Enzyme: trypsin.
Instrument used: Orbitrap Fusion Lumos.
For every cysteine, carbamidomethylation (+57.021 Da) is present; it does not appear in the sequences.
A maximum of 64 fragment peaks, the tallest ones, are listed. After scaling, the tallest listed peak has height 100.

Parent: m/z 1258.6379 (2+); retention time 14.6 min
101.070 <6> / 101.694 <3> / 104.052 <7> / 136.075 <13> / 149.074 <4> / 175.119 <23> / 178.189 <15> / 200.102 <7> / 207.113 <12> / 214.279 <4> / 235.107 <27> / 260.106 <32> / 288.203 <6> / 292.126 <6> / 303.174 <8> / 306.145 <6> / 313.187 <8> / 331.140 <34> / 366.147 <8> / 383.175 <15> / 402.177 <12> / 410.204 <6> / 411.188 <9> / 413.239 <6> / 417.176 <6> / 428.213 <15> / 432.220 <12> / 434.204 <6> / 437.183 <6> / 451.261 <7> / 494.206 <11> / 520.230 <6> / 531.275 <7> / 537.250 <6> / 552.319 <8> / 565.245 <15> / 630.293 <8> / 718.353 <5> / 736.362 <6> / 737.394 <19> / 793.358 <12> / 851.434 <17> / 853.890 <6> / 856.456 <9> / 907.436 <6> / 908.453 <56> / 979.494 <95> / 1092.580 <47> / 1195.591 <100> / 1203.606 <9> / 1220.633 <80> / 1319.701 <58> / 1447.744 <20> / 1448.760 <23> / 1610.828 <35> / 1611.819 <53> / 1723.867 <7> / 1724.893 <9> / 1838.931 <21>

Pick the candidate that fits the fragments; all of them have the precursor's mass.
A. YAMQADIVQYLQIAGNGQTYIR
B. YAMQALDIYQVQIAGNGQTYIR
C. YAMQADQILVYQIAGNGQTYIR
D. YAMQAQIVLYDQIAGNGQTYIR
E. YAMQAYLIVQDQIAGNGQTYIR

B: YAMQALDIYQVQIAGNGQTYIR. The matched b and y ions number 15 for A, 19 for B, 14 for C, 15 for D and 14 for E.

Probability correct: 99%
Interpreted peaks: 101.070 imm(Q), 104.052 imm(M), 136.075 imm(Y), 175.119 y1, 200.102 int QA, 207.113 a2, 235.107 b2, 260.106 int MQ, 288.203 y2, 292.126 int YQ, 313.187 int QAL, 331.140 int AMQ, 366.147 b3, 402.177 int AMQA, 413.239 int ALDI, 428.213 int QALD, 451.261 y3, 494.206 b4, 537.250 a5, 552.319 y4, 565.245 b5, 737.394 y6, 793.358 b7, 851.434 y7, 908.453 y8, 979.494 y9, 1092.580 y10, 1203.606 y11-NH3, 1220.633 y11, 1319.701 y12, 1447.744 y13, 1610.828 y14, 1611.819 y14 iso1, 1838.931 y16